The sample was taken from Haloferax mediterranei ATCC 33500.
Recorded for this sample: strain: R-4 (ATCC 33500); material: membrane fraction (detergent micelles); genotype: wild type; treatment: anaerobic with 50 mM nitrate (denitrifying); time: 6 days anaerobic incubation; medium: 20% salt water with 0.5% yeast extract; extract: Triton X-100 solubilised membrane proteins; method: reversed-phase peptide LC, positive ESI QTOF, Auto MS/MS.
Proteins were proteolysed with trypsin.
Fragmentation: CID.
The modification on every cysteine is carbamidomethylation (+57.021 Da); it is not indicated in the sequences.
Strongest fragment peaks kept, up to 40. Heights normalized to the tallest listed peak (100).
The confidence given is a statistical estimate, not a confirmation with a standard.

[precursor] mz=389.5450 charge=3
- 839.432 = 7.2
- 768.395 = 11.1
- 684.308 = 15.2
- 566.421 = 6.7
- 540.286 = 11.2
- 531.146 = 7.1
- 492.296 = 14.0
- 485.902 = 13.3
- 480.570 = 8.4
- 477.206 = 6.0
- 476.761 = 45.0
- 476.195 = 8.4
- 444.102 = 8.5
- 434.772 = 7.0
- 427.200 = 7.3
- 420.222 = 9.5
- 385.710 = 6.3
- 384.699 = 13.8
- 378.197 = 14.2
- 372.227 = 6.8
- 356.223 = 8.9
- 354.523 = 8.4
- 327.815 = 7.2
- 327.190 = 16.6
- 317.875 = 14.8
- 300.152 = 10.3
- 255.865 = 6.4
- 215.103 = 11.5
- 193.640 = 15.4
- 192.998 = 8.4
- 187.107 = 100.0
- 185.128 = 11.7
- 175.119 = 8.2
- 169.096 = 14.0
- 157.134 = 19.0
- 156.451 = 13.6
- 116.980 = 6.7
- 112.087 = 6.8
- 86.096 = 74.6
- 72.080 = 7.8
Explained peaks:
72.080  Imm-V
86.096  Imm-L/I
112.087  Imm-R-NH3
157.134  int(IA-CO)
175.119  y1+
185.128  int(IA)
187.107  a2+
215.103  b2+
300.152  int(IAD)
327.190  y5++
384.699  y6++
420.222  y7++
427.200  y3+
476.761  y8++
540.286  y4+
768.395  y6+
839.432  y7+
Peptide: DVIADLLHDR (near certain)
Modifications: none | Chemical formula: C50H83N15O17 | Monoisotopic mass: 1165.6091 Da | Precursor mass error: +3.5 ppm | Intensity explained: 62% | Backbone bonds with an ion: 7 of 9 | Precursor neutral mass: 1165.613 Da | Residues the ladder does not order: D1-V2, H8-D9